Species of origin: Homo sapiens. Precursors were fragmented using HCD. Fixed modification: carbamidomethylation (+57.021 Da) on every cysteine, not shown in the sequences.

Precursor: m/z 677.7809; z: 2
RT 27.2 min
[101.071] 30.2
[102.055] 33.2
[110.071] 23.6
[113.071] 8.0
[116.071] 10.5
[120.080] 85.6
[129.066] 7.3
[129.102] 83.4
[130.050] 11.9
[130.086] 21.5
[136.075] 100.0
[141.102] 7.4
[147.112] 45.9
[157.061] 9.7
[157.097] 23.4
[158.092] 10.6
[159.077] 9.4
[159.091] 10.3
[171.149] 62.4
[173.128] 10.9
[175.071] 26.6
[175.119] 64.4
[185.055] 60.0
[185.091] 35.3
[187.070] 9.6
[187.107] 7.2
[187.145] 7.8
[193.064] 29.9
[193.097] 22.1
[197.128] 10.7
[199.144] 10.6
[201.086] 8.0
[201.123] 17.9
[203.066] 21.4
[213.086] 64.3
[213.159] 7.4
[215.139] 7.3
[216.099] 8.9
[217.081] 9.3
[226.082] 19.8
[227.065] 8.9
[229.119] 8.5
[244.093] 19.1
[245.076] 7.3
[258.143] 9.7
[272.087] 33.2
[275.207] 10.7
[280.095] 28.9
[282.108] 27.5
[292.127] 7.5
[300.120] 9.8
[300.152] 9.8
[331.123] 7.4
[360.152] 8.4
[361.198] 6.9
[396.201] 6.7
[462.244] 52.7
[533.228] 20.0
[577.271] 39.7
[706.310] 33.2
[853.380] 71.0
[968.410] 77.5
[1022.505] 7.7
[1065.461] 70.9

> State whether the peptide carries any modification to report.
The answer is no.

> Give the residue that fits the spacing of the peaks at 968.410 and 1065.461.
The step is 97.051; proline (P) has residue mass 97.053 and matches it.

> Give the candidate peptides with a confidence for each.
{"DSSPDFEDTWR": "99%"}

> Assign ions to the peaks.
120.080: immonium F
968.410: y_7
853.380: y_6
1065.461: y_8
175.119: y_1
213.086: PD internal
185.055: b_2-H2O
462.244: y_3
577.271: y_4
185.091: SP internal
102.055: immonium E
272.087: b_3-H2O
706.310: y_5
282.108: SPD-H2O internal
175.071: a_2
157.097: SP-CO internal
203.066: b_2
533.228: y_8++
158.092: y_1-NH3
159.091: immonium W
300.120: SPD internal
217.081: DT internal
227.065: ED-H2O internal
360.152: PDF internal
245.076: ED internal
361.198: y_2

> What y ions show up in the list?
y1, y2, y3, y4, y5, y6, y7 and y8.

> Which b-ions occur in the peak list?
b2.

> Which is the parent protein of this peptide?
Ubiquinone biosynthesis protein COQ9, mitochondrial (COQ9, O75208), residues 261 to 271.

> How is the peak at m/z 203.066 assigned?
The peak at m/z 203.066 is b_2: the first 2 residues (DS), charge 1+.